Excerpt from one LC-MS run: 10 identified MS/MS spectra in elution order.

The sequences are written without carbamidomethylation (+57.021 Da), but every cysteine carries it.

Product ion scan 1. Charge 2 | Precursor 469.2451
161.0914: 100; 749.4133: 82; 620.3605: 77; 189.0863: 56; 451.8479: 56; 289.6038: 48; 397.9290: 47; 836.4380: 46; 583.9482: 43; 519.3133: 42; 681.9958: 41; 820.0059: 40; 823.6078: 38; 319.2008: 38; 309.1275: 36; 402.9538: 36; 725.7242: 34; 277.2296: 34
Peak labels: 319.2008 (y3+), 519.3133 (y5+), 620.3605 (y6+), 749.4133 (y7+), 836.4380 (y8+), 189.0863 (b2+), 161.0914 (a2+)
Rank 1: TSETTVTAK
Estimated probability: 0.99
Could also be: none
Chemical formula: C38H68N10O17
Bond coverage: 5 of 8

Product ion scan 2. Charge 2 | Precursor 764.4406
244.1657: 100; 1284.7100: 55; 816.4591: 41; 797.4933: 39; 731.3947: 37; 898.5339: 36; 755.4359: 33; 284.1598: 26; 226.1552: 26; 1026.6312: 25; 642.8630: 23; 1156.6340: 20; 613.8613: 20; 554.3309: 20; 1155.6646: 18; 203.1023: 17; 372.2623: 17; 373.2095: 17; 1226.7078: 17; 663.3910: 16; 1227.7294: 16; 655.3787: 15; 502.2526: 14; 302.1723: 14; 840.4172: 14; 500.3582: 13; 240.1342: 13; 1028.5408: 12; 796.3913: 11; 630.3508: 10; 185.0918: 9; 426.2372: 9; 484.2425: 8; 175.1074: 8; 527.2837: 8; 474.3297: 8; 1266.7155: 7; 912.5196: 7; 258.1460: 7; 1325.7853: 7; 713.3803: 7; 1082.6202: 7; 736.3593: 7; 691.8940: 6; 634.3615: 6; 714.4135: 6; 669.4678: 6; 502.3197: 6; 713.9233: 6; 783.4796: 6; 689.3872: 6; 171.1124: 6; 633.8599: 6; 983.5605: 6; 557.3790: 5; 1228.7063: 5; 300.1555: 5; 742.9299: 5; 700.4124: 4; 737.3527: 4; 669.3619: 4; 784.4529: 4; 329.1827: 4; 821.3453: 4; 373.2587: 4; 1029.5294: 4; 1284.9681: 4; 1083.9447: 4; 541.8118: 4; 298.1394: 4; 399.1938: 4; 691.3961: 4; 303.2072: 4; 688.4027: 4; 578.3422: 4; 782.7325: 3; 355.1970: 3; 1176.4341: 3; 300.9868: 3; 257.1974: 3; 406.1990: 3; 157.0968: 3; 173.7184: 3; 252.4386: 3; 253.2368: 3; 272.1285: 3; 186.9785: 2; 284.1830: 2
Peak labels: 244.1657 (y2+), 372.2623 (y3+), 500.3582 (y4+), 797.4933 (y7+), 898.5339 (y8+), 1026.6312 (y9+), 1155.6646 (y10+), 578.3422 (y10++), 1226.7078 (y11+), 613.8613 (y11++), 1325.7853 (y12+), 663.3910 (y12++), 713.9233 (y13++), 203.1023 (b2+), 302.1723 (b3+), 373.2095 (b4+), 502.2526 (b5+), 630.3508 (b6+), 731.3947 (b7+), 1028.5408 (b10+), 1156.6340 (b11+), 1284.7100 (b12+), 642.8630 (b12++), 691.3961 (b13++), 226.1552 (y2-H2O+), 185.0918 (b2-H2O+), 284.1598 (b3-H2O+), 355.1970 (b4-H2O+), 484.2425 (b5-H2O+), 713.3803 (b7-H2O+), 1266.7155 (b12-H2O+), 633.8599 (b12-H2O++), 175.1074 (a2+), 755.4359 (precursor-H2O++), 171.1124 (int(VA)), 240.1342 (int(EK-H2O)), 257.1974 (int(KK)), 258.1460 (int(EK)), 298.1394 (int(PAE)), 300.1555 (int(VAE)), 329.1827 (int(AEK)), 426.2372 (int(PAEK)), 554.3309 (int(PAEKK)), 634.3615 (b12-H2O++ 13C)
Rank 1: TTVAEKTPAEKKPK
Estimated probability: 0.99
Could also be: none
Chemical formula: C67H118N18O22
Bond coverage: 11 of 13

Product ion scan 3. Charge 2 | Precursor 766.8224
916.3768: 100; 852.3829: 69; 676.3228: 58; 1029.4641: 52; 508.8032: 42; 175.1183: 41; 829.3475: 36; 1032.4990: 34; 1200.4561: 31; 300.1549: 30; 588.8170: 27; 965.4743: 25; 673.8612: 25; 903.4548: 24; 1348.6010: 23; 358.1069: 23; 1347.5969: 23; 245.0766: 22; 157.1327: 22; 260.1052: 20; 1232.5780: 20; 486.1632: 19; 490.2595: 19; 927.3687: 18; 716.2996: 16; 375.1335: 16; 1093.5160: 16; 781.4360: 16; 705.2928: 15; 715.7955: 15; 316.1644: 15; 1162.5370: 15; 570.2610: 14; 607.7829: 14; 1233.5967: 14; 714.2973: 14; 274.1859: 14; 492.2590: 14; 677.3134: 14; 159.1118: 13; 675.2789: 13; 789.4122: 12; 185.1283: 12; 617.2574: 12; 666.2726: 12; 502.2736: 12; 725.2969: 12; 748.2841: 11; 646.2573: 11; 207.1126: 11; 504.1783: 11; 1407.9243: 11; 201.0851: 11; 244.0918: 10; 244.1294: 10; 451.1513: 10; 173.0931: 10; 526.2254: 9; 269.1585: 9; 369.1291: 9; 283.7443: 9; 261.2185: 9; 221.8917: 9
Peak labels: 175.1183 (y1+), 829.3475 (y7+), 916.3768 (y8+), 1029.4641 (y9+), 245.0766 (b2+), 504.1783 (b4+), 617.2574 (b5+), 852.3829 (y8-CH4SO+), 1093.5160 (y10-CH4SO+), 570.2610 (y10-H2O++), 358.1069 (b3-H2O+), 486.1632 (b4-H2O+), 375.1335 (int(DMQ))
Rank 1: EDMQLSGSEAYM[Oxidation]R
Estimated probability: 0.90
Could also be: none
Chemical formula: C61H97N17O25S2
Bond coverage: 5 of 12

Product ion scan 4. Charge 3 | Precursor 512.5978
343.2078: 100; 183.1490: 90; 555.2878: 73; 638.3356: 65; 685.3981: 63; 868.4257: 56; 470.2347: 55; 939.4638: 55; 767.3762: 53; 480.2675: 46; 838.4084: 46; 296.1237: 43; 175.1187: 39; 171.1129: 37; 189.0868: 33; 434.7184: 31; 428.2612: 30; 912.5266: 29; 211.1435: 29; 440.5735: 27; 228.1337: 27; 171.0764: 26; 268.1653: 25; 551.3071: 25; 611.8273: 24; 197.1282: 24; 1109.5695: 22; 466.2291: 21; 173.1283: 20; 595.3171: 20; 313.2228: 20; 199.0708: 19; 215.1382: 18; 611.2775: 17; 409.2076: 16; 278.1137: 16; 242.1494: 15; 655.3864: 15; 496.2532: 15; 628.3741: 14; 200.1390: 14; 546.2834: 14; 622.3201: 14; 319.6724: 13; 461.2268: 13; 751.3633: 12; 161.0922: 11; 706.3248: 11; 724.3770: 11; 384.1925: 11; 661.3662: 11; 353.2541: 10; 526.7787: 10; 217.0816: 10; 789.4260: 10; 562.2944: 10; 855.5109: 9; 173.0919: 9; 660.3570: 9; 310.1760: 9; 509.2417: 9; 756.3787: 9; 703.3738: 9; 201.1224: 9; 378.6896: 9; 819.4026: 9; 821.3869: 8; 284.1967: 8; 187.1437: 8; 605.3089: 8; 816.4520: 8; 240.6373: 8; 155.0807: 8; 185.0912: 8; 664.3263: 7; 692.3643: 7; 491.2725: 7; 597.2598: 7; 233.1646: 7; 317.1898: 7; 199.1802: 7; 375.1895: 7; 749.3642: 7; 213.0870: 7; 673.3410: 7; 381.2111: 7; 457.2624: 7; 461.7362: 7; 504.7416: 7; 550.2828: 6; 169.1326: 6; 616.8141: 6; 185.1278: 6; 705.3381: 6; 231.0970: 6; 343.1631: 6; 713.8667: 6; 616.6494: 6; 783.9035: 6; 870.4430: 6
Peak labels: 175.1187 (y1+), 343.2078 (y3+), 480.2675 (y4+), 240.6373 (y4++), 551.3071 (y5+), 638.3356 (y6+), 319.6724 (y6++), 767.3762 (y7+), 384.1925 (y7++), 868.4257 (y8+), 434.7184 (y8++), 939.4638 (y9+), 470.2347 (y9++), 526.7787 (y10++), 1109.5695 (y11+), 555.2878 (y11++), 611.8273 (y12++), 660.3570 (y13++), 440.5735 (y13+++), 217.0816 (b2+), 749.3642 (y7-H2O+), 375.1895 (y7-H2O++), 461.2268 (y9-H2O++), 546.2834 (y11-H2O++), 199.0708 (b2-H2O+), 296.1237 (b3-H2O+), 409.2076 (b4-H2O+), 466.2291 (b5-H2O+), 189.0868 (a2+), 155.0807 (int(AT-H2O)), 171.1129 (int(LG)), 173.0919 (int(AT)), 183.1490 (int(PL-CO)), 185.0912 (int(SP)), 185.1278 (int(LA)), 211.1435 (int(PL)), 213.0870 (int(TE-H2O)), 231.0970 (int(TE)), 242.1494 (int(GLA)), 268.1653 (int(PLG)), 284.1967 (int(LGL))
Rank 1: ESPLGLATESAHPAR
Estimated probability: 0.99
Could also be: none
Chemical formula: C65H106N20O23
Bond coverage: 12 of 14

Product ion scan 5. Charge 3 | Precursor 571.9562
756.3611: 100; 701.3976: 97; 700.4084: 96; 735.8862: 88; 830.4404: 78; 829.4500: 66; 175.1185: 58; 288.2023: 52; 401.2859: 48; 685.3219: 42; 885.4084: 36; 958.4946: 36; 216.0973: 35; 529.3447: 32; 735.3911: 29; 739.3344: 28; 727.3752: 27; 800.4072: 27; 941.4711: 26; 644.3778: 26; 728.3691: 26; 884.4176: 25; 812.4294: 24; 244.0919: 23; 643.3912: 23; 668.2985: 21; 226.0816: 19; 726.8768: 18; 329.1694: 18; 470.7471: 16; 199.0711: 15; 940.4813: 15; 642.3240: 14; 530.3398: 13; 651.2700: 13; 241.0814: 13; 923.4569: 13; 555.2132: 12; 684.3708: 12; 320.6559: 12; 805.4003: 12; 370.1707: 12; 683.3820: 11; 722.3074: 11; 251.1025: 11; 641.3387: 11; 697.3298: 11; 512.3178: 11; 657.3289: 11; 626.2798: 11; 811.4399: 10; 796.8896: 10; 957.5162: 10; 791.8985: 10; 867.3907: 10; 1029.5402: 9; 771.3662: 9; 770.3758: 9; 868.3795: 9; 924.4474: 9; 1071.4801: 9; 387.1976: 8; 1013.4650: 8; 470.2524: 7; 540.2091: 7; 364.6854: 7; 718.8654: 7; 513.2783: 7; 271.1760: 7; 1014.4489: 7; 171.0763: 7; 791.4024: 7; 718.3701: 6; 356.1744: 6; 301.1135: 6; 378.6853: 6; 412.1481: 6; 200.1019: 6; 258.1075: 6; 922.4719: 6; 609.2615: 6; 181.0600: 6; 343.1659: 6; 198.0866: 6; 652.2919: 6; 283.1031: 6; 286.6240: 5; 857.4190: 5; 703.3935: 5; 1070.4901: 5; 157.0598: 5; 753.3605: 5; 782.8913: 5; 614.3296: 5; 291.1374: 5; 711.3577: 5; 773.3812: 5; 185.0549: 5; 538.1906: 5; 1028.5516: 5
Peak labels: 175.1185 (y1+), 288.2023 (y2+), 401.2859 (y3+), 644.3778 (y5+), 701.3976 (y6+), 830.4404 (y7+), 958.4946 (y8+), 1029.5402 (y9+), 735.8862 (y13++), 800.4072 (y14++), 244.0919 (b2+), 301.1135 (b3+), 286.6240 (b5++), 685.3219 (b6+), 343.1659 (b6++), 756.3611 (b7+), 378.6853 (b7++), 884.4176 (b8+), 1013.4650 (b9+), 1070.4901 (b10+), 770.3758 (b14++), 271.1760 (y2-NH3+), 512.3178 (y4-H2O+), 683.3820 (y6-H2O+), 684.3708 (y6-NH3+), 812.4294 (y7-H2O+), 940.4813 (y8-H2O+), 941.4711 (y8-NH3+), 470.7471 (y8-H2O++), 726.8768 (y13-H2O++), 727.3752 (y13-NH3++), 791.4024 (y14-H2O++), 791.8985 (y14-NH3++), 226.0816 (b2-H2O+), 283.1031 (b3-H2O+), 555.2132 (b5-NH3+), 668.2985 (b6-NH3+), 739.3344 (b7-NH3+), 370.1707 (b7-NH3++), 867.3907 (b8-NH3+), 216.0973 (a2+), 657.3289 (a6+), 728.3691 (a7+), 200.1019 (int(AQ)), 258.1075 (int(QE))
Rank 1: NEGRDLAQEGNEIIR
Estimated probability: 0.99
Could also be: none
Chemical formula: C69H116N24O27
Bond coverage: 12 of 14

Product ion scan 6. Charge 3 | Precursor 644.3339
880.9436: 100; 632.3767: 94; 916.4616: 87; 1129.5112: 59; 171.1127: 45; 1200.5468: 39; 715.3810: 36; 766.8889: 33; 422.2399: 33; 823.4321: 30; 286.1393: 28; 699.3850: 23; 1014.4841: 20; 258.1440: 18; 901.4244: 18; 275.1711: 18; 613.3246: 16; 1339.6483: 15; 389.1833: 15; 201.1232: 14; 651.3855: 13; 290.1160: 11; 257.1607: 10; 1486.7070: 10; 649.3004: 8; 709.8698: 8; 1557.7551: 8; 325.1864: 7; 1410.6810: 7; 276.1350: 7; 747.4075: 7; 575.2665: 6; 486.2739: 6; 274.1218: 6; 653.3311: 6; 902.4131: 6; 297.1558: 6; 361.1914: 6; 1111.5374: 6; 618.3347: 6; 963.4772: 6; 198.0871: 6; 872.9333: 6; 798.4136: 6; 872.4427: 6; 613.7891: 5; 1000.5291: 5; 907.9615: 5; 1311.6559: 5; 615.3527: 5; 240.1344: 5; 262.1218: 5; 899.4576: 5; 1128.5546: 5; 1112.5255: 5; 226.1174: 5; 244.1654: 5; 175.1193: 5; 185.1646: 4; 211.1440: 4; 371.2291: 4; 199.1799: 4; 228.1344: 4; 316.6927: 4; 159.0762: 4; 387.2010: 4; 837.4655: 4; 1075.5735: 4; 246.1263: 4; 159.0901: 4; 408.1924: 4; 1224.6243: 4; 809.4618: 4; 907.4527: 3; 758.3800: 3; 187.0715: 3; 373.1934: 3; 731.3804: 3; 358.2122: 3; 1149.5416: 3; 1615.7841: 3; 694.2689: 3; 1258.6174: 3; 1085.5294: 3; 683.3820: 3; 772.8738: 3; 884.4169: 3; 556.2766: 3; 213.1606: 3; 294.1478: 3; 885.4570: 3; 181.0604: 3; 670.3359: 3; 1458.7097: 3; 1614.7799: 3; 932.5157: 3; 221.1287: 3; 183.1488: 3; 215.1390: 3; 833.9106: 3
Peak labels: 275.1711 (y2+), 422.2399 (y3+), 632.3767 (y5+), 316.6927 (y5++), 747.4075 (y6+), 963.4772 (y8+), 1149.5416 (y10+), 653.3311 (y11++), 709.8698 (y12++), 766.8889 (y13++), 823.4321 (y14++), 880.9436 (y15++), 916.4616 (y16++), 171.1127 (b2+), 286.1393 (b3+), 257.1607 (y2-H2O+), 615.3527 (y5-NH3+), 758.3800 (y13-NH3++), 907.4527 (y16-H2O++), 258.1440 (a3+), 159.0762 (int(AD-CO)), 183.1488 (int(PL-CO)), 187.0715 (int(AD)), 211.1440 (int(PL)), 228.1344 (int(IN)), 276.1350 (int(FQ)), 358.2122 (int(PLF)), 486.2739 (int(PLFQ)), 907.9615 (y16-H2O++ 13C)
Rank 1: VADINLRGESEDPLFQK
Estimated probability: 0.99
Could also be: none
Chemical formula: C84H135N23O29
Bond coverage: 12 of 16

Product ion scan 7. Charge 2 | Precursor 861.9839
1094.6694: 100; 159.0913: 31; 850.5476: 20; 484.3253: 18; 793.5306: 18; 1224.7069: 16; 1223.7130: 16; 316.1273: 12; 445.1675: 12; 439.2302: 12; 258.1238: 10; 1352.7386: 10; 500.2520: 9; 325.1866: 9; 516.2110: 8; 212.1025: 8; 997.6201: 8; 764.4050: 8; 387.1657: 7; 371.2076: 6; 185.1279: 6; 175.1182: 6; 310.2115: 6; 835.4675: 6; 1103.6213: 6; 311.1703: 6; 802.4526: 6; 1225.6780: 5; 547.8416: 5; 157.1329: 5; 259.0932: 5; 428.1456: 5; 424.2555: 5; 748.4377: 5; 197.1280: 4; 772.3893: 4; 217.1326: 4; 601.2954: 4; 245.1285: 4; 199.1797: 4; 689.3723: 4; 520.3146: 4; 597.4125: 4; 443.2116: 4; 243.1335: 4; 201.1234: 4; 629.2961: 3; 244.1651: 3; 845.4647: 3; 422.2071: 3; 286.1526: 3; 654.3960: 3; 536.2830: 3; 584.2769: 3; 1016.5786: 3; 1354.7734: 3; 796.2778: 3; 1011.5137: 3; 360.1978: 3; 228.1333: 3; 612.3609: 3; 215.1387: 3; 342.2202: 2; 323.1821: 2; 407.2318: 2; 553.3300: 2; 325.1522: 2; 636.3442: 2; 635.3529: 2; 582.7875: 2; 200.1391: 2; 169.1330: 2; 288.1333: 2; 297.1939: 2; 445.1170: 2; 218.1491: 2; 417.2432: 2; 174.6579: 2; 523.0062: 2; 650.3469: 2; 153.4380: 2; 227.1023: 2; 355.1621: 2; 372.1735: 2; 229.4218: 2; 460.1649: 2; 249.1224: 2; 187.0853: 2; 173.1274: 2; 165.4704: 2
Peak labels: 175.1182 (y1+), 484.3253 (y4+), 597.4125 (y5+), 793.5306 (y7+), 850.5476 (y8+), 997.6201 (y9+), 1094.6694 (y10+), 547.8416 (y10++), 1223.7130 (y11+), 612.3609 (y11++), 1352.7386 (y12+), 185.1279 (b2+), 371.2076 (b3+), 500.2520 (b4+), 629.2961 (b5+), 157.1329 (a2+), 601.2954 (a5+), 169.1330 (int(PV-CO)), 197.1280 (int(PV)), 217.1326 (int(PF-CO)), 227.1023 (int(EP)), 245.1285 (int(PF)), 258.1238 (int(AW)), 259.0932 (int(EE)), 288.1333 (int(WE-CO)), 310.2115 (int(PVL)), 316.1273 (int(WE)), 387.1657 (int(AWE)), 516.2110 (int(AWEE)), 159.0913 (immonium W), 1224.7069 (y11+ 13C)
Rank 1: IAWEEPFGPVLPVIR
Estimated probability: 0.99
Could also be: none
Chemical formula: C84H127N19O20
Bond coverage: 10 of 14

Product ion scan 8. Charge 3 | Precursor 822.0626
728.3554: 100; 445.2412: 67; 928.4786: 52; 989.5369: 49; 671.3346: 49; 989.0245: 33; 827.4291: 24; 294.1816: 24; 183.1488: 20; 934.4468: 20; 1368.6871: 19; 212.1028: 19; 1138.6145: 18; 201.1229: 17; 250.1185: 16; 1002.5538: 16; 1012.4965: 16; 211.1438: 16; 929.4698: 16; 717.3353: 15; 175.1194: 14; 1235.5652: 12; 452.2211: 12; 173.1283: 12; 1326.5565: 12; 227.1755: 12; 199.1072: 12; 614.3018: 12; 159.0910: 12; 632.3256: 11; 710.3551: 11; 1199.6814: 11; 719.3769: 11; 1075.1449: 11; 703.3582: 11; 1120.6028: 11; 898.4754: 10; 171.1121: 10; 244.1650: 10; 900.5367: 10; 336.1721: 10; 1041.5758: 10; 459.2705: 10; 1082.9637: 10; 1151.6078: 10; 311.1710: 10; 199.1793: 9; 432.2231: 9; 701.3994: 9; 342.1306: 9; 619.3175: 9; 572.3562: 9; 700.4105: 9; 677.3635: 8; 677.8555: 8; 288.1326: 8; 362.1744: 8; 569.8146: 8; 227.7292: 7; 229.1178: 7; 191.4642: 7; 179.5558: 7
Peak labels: 445.2412 (y4+), 671.3346 (y6+), 336.1721 (y6++), 728.3554 (y7+), 827.4291 (y8+), 928.4786 (y9+), 1041.5758 (y10+), 1138.6145 (y11+), 569.8146 (y11++), 1368.6871 (y13+), 1326.5565 (b13+), 710.3551 (y7-H2O+), 1120.6028 (y11-H2O+)
Rank 1: SSTGFGLMAMIDDPLTVGPEPNSK
Estimated probability: 0.90
Could also be: none
Chemical formula: C106H170N26O37S2
Bond coverage: 8 of 23

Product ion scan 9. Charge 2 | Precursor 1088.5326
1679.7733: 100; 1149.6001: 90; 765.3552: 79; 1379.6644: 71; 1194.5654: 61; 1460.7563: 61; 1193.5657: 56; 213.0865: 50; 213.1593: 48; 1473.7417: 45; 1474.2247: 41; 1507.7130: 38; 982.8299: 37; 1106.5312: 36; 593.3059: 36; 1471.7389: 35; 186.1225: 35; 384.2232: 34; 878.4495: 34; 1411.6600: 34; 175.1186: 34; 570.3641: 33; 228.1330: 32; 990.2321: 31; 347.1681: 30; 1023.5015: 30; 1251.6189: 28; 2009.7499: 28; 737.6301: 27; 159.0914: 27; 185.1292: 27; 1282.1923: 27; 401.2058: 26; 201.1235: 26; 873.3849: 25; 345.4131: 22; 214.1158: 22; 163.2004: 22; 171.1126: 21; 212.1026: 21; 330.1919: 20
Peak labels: 175.1186 (y1+), 347.1681 (y3+), 593.3059 (y5+), 765.3552 (y7+), 878.4495 (y8+), 1106.5312 (y10+), 1193.5657 (y11+), 1379.6644 (y12+), 1507.7130 (y13+), 1679.7733 (y15+), 213.1593 (b2+), 384.2232 (b4+), 1023.5015 (y19-NH3++), 171.1126 (int(IG)), 228.1330 (int(NI)), 159.0914 (immonium W), 1194.5654 (y11+ 13C)
Rank 1: IVGNIGDQWSDLLGDFVGDR
Estimated probability: 0.99
Could also be: none
Chemical formula: C96H146N26O32
Bond coverage: 12 of 19

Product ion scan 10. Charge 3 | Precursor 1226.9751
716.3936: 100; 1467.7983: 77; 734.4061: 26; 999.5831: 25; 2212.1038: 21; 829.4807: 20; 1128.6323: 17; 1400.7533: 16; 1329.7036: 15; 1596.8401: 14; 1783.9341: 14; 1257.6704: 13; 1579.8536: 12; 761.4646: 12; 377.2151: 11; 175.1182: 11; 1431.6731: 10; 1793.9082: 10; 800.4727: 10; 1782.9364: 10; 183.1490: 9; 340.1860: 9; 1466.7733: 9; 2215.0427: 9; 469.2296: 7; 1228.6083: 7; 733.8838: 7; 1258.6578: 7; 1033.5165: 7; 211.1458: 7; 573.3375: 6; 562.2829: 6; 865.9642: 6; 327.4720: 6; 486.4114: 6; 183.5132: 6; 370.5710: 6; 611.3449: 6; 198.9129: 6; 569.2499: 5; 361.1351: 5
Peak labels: 175.1182 (y1+), 377.2151 (y3+), 716.3936 (y6+), 829.4807 (y7+), 999.5831 (y9+), 1128.6323 (y10+), 1257.6704 (y11+), 1467.7983 (y13+), 734.4061 (y13++), 1596.8401 (y14+), 1782.9364 (y15+), 761.4646 (b7+), 1466.7733 (b14+), 733.8838 (b14++), 1579.8536 (b15+), 2212.1038 (b20+), 573.3375 (b11-H2O++), 1033.5165 (b19-NH3++), 183.1490 (int(PL-CO)), 211.1458 (int(PL)), 340.1860 (int(EPL)), 469.2296 (int(EPLE)), 1783.9341 (y15+ 13C)
Rank 1: IVGLHQITSITSTDITDTWEPLEEGLLPLETTR
Estimated probability: 0.90
Could also be: none
Chemical formula: C163H264N40O56
Bond coverage: 13 of 32

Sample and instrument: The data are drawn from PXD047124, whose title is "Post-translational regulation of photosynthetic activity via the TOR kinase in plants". organism=Nicotiana benthamiana. Experimental condition: material: leaf. Proteins were proteolysed with trypsin. Which instrument and fragmentation? Q Exactive and HCD.